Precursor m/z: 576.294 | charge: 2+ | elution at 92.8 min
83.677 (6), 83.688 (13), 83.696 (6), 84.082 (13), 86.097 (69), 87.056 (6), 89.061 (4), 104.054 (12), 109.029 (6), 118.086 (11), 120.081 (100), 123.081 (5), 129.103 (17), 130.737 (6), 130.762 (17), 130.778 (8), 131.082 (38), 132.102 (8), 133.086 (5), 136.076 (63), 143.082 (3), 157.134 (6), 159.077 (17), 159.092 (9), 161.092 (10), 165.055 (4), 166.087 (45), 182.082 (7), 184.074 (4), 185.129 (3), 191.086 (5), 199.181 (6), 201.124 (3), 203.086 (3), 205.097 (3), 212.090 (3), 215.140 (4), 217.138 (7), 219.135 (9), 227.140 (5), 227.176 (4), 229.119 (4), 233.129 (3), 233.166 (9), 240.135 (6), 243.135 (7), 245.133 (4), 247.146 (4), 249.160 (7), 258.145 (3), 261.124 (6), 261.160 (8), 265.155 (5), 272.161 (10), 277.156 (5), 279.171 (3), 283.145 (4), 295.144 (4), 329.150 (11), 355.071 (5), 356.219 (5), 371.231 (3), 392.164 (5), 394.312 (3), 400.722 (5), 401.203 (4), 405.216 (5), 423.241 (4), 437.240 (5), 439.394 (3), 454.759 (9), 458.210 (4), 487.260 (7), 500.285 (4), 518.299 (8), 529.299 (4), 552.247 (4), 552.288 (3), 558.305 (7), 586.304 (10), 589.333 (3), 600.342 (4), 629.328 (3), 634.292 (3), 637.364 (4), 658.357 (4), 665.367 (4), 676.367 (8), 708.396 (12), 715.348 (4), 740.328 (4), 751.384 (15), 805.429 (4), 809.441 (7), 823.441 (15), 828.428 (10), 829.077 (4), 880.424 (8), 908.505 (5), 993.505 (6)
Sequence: SALEKFFYF
Confidence in the match: secure
Mods: none
Formula: C59H78N10O14
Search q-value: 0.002
Taxon: Homo sapiens
Matched peaks: 166.087 (y(1)) | 329.150 (y(2)) | 751.384 (y(5)) | 880.424 (y(6)) | 993.505 (y(7)) | 159.077 (b(2)) | 272.161 (b(3)) | 401.203 (b(4)) | 529.299 (b(5)) | 265.155 (b(5)++) | 676.367 (b(6)) | 823.441 (b(7)) | 458.210 (y(3)-H2O) | 658.357 (b(6)-H2O) | 805.429 (b(7)-H2O) | 131.082 (a(2)) | 157.134 (AL-CO internal) | 185.129 (AL internal) | 215.140 (LE-CO internal) | 240.135 (EK-H2O internal) | 243.135 (LE internal) | 258.145 (EK internal) | 295.144 (FF internal) | 371.231 (LEK internal) | 405.216 (EKF internal) | 423.241 (KFF internal) | 518.299 (LEKF internal) | 586.304 (KFFY internal) | 84.082 (imm. K-NH3) | 86.097 (imm. L/I) | 120.081 (imm. F) | 136.076 (imm. Y)

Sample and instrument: The sample material stems from Homo sapiens. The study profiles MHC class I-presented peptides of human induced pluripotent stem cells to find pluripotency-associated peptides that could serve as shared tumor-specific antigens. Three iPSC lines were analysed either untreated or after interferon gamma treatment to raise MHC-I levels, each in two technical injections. No protease step here; the peptides were measured undigested. The instrument in this experiment was Q Exactive HF.